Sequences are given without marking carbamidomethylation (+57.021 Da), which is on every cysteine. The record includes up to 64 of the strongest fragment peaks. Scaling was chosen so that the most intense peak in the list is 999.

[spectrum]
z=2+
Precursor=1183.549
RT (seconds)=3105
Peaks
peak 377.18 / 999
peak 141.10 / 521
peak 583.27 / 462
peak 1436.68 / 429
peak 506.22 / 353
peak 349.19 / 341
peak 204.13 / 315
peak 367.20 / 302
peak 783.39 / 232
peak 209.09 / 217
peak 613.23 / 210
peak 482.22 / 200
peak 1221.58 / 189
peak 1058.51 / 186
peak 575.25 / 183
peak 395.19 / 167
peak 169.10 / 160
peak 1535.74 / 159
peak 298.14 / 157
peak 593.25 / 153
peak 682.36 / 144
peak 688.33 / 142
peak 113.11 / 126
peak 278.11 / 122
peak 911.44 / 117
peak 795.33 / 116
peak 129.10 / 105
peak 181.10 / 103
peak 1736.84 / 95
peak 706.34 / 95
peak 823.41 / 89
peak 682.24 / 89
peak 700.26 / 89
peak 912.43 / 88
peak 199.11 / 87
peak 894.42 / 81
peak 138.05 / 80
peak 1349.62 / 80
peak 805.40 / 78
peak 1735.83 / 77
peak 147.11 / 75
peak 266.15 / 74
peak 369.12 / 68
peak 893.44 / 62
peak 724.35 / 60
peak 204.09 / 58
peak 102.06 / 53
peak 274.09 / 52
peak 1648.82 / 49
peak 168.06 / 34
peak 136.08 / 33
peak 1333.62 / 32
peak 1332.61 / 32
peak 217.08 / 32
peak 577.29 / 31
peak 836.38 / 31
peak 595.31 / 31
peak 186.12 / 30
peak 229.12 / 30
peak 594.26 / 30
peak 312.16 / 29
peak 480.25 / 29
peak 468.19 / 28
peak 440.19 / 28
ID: no confident match
Precursor neutral mass: 2365.083 Da

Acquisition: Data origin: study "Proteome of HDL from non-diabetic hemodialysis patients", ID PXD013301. Sample species: Homo sapiens. Experimental condition: material: HDL from plasma; clinical group: hemodialysis, non-diabetic. Digested with trypsin. Recorded on Q Exactive.